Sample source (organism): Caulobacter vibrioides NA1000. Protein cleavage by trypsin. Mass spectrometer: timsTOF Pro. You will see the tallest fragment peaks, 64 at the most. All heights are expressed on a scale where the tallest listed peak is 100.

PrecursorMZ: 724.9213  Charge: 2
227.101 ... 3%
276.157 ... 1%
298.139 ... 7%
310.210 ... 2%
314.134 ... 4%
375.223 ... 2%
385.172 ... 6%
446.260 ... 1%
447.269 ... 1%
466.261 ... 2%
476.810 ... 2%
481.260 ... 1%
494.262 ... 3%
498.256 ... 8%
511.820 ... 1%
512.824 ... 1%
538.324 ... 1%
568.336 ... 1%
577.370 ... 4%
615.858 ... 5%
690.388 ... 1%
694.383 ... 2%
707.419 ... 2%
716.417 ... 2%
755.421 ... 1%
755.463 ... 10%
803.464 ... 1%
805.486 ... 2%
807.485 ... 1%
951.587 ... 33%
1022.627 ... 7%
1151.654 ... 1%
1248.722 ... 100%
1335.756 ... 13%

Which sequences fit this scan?
* ISPEAPVPVIAVEK [99%]

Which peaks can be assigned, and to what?
227.10 internal-PE, 276.16 y2+, 298.14 internal-PEA, 314.13 internal-SPE, 375.22 y3+, 385.17 internal-SPEA, 446.26 y4+, 494.26 internal-PEAPV, 498.26 b5+, 511.82 y10++, 577.37 internal-PVPVIA, 615.86 y12-H2O++, 694.38 b7+, 716.42 p-NH3++, 755.46 y7+, 951.59 y9+, 1022.63 y10+, 1151.65 y11+, 1248.72 y12+, 1335.76 y13+

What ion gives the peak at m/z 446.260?
The ion y4+ accounts for m/z 446.260: the last 4 residues (AVEK), charge 1+.

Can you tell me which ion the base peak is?
It is y12+ at m/z 1248.722: the last 12 residues (PEAPVPVIAVEK), charge 1+.